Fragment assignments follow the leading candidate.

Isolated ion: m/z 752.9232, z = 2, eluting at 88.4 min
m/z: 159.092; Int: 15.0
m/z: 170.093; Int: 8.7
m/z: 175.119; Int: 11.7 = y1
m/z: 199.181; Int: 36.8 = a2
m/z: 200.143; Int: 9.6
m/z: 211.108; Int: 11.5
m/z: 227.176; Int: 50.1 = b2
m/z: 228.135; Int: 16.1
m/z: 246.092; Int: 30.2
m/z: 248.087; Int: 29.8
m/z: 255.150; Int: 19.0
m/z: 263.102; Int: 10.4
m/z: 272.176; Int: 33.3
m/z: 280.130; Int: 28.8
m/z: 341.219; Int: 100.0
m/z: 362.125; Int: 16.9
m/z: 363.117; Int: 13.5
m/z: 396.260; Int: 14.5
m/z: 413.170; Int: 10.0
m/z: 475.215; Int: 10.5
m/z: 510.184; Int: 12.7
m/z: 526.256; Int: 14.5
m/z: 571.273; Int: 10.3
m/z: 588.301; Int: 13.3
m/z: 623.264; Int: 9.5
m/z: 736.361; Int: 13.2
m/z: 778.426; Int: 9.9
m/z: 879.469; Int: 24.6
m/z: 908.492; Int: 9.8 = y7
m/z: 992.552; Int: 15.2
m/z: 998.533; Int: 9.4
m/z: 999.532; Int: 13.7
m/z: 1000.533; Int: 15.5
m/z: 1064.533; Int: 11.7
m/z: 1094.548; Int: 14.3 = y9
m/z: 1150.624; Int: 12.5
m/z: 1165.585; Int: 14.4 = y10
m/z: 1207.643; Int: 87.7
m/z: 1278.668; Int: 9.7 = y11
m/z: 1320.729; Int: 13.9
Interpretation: LLLAADYSQIELR
Certainty: 90%
Monoisotopic mass: 1503.8297 Da
Bonds covered: 5 of 12
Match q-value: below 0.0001
Precursor neutral mass: 1503.832 Da
Stretches of unproven order: A5-D6, Y7-L12
Probably co-isolated: WLGGTLTNFQTIR, 2+, precursor 753.91. Ions: 778.426 -> y6, 879.469 -> y7, 992.552 -> y8, 1150.624 -> y10, 1207.643 -> y11, 1320.729 -> y12

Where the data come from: The sample is from Moorella thermoacetica ATCC 39073. The enzyme used for digestion was trypsin. Acquired on Orbitrap Fusion Lumos with HCD.